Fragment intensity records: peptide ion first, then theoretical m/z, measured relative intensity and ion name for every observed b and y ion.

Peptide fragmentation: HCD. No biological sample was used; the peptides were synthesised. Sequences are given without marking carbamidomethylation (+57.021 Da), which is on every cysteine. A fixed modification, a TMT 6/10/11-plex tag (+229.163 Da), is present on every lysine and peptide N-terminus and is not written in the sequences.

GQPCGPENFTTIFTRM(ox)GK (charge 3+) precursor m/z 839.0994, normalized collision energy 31
376.2757 40 y1
415.2502 100 b2
955.4505 20 b7
1051.0240 60 y16++

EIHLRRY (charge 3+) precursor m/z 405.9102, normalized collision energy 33
304.1874 10 y4++
305.1815 41 b3++
338.1823 11 y2
359.2128 98 b1
372.7168 9 y5++
429.2589 56 y6++
439.7741 26 b5++
472.2969 100 b2
494.2834 10 y3
609.3558 25 b3

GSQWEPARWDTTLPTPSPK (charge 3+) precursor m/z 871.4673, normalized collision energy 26
329.2103 8 y4++
374.2237 3 b2
428.2605 14 y6++
473.3285 21 y2
502.2823 4 b3
571.3012 7 b8++
657.4133 35 y4
664.3409 4 b9++
688.3616 3 b4
721.8544 61 b10++
758.4610 5 y5
817.4042 20 b5
822.9020 14 b12++
855.5137 59 y6
879.4441 100 b13++
898.4988 35 y14++
927.9705 5 b14++
963.0201 4 y15++
978.4943 25 b15++
1056.0598 5 y16++
1070.5366 12 b17++
1170.6931 10 y9

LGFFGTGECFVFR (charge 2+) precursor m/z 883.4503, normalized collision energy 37
175.1190 92 y1
322.1874 23 y2
343.2543 91 b1
400.2757 75 b2
421.2558 12 y3
547.3442 80 b3
568.3242 16 y4
694.4125 43 b4
712.3268 2 y12++
728.3549 59 y5
751.4340 32 b5
852.4817 35 b6
857.3975 6 y6
909.5032 26 b7
914.4189 25 y7
1015.4666 15 y8
1038.5458 62 b8
1072.4880 60 y9
1198.5764 47 b9
1219.5564 53 y10
1345.6448 31 b10
1366.6249 24 y11
1423.6464 100 y12
1444.7133 16 b11
1591.7816 20 b12

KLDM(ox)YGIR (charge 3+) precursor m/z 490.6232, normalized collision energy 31
175.1190 41 y1
294.2177 13 b1++
345.2245 3 y3
350.7597 8 b2++
408.2732 100 b3++
481.7909 14 b4++
508.2878 7 y4
563.3226 6 b5++
591.8333 29 b6++
648.3753 17 b7++
655.3232 14 y5
770.3502 2 y6
883.4342 3 y7

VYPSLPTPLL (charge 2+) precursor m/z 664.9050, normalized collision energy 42
132.1019 1 y1
245.1860 26 y2
329.2386 87 b1
342.2387 42 y3
443.2864 2 y4
492.3019 100 b2
589.3547 7 b3
676.3867 73 b4
789.4708 46 b5
886.5236 2 b6
987.5712 6 b7

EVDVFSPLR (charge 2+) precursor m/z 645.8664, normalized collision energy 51
175.1190 38 y1
288.2030 1 y2
359.2128 28 b1
385.2558 8 y3
458.2812 9 b2
472.2878 3 y4
573.3082 100 b3
619.3562 2 y5
672.3766 20 b4
718.4246 9 y6
819.4450 5 b5

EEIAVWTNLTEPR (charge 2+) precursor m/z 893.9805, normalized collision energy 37
175.1190 16 y1
272.1717 100 y2
359.2128 26 b1
401.2143 3 y3
488.2554 53 b2
502.2620 4 y4
601.3395 28 b3
615.3461 4 y5
672.3766 49 b4
729.3890 4 y6
771.4450 44 b5
830.4366 7 y7
957.5243 8 b6
1016.5160 13 y8
1058.5720 5 b7
1115.5844 8 y9
1172.6149 4 b8
1186.6215 12 y10
1285.6990 2 b9
1299.7056 8 y11
1386.7467 1 b10
1428.7482 6 y12
1515.7892 2 b11
1612.8420 2 b12

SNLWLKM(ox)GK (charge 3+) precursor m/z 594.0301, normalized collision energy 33
317.2022 26 b1
376.2757 21 y1
431.2452 26 b2
433.2972 35 y2
469.2989 21 y4++
525.8409 25 y5++
544.3292 44 b3
580.3326 56 y3
600.8789 100 b6++
618.8806 25 y6++
674.3966 9 b7++
675.4226 9 y7++
702.9073 5 b8++
730.4086 26 b4
732.4441 19 y8++
843.4926 14 b5